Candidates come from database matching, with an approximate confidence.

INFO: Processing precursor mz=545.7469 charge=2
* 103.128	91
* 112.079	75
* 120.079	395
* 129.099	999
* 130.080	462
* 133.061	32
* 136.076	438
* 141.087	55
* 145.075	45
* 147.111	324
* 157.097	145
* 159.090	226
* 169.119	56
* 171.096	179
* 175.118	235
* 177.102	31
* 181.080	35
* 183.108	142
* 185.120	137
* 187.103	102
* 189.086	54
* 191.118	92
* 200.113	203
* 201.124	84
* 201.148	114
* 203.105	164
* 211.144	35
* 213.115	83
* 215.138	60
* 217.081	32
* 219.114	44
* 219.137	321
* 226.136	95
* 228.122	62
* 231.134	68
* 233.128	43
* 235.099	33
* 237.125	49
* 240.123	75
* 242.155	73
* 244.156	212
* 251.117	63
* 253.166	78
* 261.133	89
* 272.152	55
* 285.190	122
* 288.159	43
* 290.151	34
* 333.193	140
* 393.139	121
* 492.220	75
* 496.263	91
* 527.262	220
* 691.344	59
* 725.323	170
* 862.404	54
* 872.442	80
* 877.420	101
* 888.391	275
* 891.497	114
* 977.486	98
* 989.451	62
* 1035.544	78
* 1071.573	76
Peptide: TTYNDYWK, 99%
Mods: none
Theoretical neutral mass: 1089.4767 Da
Precursor error: +2.3 ppm
Measured neutral mass: 1089.479 Da
Stretches of unproven order: N4-D5
Peak identities: Imm-Y at 136.076, y1 at 147.111, Imm-W at 159.090, b2 at 203.105, y2 at 333.193, YND internal at 393.139, y3 at 496.263, y5 at 725.323, y6 at 888.391, y7 at 989.451

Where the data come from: enzyme=trypsin.